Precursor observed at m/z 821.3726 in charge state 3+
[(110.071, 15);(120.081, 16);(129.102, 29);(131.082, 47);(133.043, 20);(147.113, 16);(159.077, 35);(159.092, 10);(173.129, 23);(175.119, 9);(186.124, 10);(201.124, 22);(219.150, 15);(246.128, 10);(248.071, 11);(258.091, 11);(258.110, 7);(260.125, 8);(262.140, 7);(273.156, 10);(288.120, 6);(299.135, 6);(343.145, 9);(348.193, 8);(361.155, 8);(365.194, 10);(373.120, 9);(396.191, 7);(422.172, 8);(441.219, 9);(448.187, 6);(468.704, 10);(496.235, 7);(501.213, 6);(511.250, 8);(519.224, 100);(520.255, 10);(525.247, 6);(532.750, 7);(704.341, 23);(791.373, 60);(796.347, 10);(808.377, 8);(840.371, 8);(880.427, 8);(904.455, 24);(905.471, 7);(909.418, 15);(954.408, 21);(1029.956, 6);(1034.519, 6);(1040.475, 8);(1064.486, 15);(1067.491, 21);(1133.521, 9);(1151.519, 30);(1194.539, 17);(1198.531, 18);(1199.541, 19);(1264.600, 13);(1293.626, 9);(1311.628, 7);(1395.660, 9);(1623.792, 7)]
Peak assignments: 147.113 y1 +K; 262.140 y2 +D; 422.172 y3 +C[+57.0215]; 519.224 y4 +P; 704.341 y6 +GK; 791.373 y7 +S; 396.191 y7 2+; 904.455 y8 +L; 1064.486 y9 +C[+57.0215]; 532.750 y9 2+; 1151.519 y10 +S; 1264.600 y11 +L; 1395.660 y12 +M; 880.427 y15 2+ +HNI; 159.077 b2 +SA; 260.125 b3 +T; 840.371 b8; 954.408 b9 +N; 1067.491 b10 +I; 1198.531 b11 +M; 1311.628 b12 +L; 129.102 y1-H2O; 501.213 y4-H2O; 1133.521 y10-H2O; 299.135 b4-H2O; 468.704 b9-H2O 2+; 525.247 b10-H2O 2+; 131.082 a2; 173.129 LS-CO internal; 186.124 GK internal; 201.124 LS internal; 248.071 SC[+57.0215] internal; 258.091 PC[+57.0215] internal; 258.110 GEA internal; 273.156 SGK internal; 288.120 TGE internal; 343.145 LSC[+57.0215]-H2O internal; 361.155 LSC[+57.0215] internal; 365.194 HNI internal; 373.120 PC[+57.0215]D internal; 448.187 SC[+57.0215]LS internal; 496.235 HNIM internal; 110.071 immonium H; 133.043 immonium C(cam); 159.092 immonium W; 1199.541 b11 M+1
Best hit: SATGEAWHNIMLSC[+57.0215]LSGKPC[+57.0215]DK (confidence 90%)
Formula: C103H164N30O34S3 | Calculated monoisotopic mass: 2461.1188 Da | Mass error: -9.3 ppm | Intensity explained: 81% | Backbone bonds with an ion: 16 of 21 | Protein: Voltage-dependent P/Q-type calcium channel subunit alpha-1A (CACNA1A, O00555) | Position in protein: 1751-1772 | Precursor neutral mass: 2461.096 Da

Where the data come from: Organism(s): Homo sapiens. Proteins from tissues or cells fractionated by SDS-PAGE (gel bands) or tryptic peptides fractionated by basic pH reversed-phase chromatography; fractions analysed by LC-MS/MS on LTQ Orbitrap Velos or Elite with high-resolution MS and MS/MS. Recorded for this sample: clinical group: histologically normal; time: adult; material: frontal cortex; extract: basic reversed-phase peptide fractionation; method: basic reversed-phase fractionation, LTQ Orbitrap Elite; fraction: 01. The sample was digested using trypsin. MS2 fragmentation method: HCD.